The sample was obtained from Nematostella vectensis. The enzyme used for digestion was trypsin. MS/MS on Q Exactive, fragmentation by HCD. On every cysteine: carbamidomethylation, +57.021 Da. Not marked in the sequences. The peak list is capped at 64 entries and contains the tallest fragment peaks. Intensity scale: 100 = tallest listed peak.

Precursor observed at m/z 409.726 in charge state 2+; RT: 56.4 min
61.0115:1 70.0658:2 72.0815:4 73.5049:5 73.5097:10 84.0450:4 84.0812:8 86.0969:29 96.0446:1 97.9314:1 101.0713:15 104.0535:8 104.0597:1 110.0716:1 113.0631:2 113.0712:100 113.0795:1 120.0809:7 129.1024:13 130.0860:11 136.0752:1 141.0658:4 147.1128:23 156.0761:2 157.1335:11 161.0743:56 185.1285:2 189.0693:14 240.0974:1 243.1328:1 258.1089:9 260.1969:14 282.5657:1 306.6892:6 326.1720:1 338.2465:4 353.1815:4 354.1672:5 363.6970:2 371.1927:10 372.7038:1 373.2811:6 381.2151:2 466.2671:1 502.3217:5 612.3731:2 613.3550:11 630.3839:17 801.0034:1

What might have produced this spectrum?
GMQEILK
How sure: 99%

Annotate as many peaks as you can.
* 147.1128 = y1
* 260.1969 = y2
* 373.2811 = y3
* 502.3217 = y4
* 630.3839 = y5
* 381.2151 = y6(2+)
* 189.0693 = b2
* 129.1024 = y1-18
* 130.0860 = y1-17
* 612.3731 = y5-18
* 613.3550 = y5-17
* 306.6892 = y5-18(2+)
* 372.7038 = y6-17(2+)
* 161.0743 = a2
* 240.0974 = internal QE-18
* 243.1328 = internal EI
* 258.1089 = internal QE
* 353.1815 = internal QEI-18
* 371.1927 = internal QEI
* 84.0450 = immonium E-18
* 84.0812 = immonium K-17
* 86.0969 = immonium L/I
* 101.0713 = immonium Q
* 104.0535 = immonium M

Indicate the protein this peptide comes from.
Gelsolin-like domain-containing protein (NEMVEDRAFT_v1g158484, A7RGV0), residues 221 to 227.